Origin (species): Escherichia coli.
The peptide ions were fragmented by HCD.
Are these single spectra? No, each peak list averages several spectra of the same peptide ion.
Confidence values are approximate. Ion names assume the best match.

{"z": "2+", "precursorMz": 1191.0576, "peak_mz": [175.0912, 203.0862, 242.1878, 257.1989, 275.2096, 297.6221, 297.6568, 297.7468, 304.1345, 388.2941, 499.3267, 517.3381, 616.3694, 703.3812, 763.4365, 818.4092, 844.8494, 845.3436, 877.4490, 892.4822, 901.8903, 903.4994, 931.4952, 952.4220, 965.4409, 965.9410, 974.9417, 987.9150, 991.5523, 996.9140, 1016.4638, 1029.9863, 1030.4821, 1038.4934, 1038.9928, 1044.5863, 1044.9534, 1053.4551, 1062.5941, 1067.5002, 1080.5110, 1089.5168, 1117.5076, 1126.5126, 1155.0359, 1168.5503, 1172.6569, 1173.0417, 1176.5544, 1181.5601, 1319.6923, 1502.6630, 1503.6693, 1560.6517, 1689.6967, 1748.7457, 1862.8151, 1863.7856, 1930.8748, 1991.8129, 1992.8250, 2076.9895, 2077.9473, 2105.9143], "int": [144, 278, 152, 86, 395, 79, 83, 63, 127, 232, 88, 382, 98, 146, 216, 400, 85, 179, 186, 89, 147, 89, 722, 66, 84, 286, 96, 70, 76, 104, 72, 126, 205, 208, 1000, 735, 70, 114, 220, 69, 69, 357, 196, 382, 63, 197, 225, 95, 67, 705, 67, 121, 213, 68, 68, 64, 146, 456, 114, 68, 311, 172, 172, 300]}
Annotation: 275.2096 (y2 +KK), 388.2941 (y3 +L), 517.3381 (y4 +E), 877.4490 (y7 +NMD), 203.0862 (b2 +AM), 304.1345 (b3 +T), 257.1989 (y2-H2O), 499.3267 (y4-H2O), 1044.9534 (b20-H2O(2+)), 175.0912 (a2)
Top hit: AMTPGCTVQACGLRDNMDELKK
Conf.: probable
Chemical formula: C96H165N29O33S4 | Monoisotopic mass: 2380.1007 Da | Intensity explained: 16% | Backbone bonds with an ion: 6 of 21 | Source protein: Peroxiredoxin Bcp (bcp, P0AE52) | Protein positions: 41-62 | Protein's organism: Escherichia coli | Order taken from the database: A1-M2, P4-D15, N16-D18